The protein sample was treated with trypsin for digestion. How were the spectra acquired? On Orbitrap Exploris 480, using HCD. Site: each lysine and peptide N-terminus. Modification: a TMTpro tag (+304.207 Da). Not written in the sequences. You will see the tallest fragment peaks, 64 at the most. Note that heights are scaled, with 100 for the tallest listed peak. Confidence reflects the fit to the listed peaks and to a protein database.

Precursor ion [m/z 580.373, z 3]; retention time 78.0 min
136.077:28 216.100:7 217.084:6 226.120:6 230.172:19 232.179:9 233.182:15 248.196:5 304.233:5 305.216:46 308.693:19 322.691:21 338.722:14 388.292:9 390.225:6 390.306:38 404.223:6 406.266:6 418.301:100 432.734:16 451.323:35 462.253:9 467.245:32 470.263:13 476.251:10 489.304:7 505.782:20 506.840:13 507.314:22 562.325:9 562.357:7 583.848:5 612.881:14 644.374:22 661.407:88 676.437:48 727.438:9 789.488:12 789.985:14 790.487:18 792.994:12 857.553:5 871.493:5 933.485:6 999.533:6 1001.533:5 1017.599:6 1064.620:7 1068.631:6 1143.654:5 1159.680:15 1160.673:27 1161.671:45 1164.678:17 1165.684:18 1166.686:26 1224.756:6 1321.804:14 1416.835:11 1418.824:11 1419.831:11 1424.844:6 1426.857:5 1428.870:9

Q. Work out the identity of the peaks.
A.
b1	418.301
y6^2+	661.407
intact tag	305.216
a1	390.306
y1	451.323
y6	1321.804
y5^2+	612.881
y3^2+	506.840
b4	727.438
y5	1224.756
PPDEK internal	871.493

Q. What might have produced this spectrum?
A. LPPDEKK (good)

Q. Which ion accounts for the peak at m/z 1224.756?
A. m/z 1224.756 is y5: the last 5 residues (PDEKK), charge 1+.

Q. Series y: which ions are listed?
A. y1, y3, y5 and y6.

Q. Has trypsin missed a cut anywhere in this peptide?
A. 1, on the C-terminal side of K6.

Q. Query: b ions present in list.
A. b1 and b4.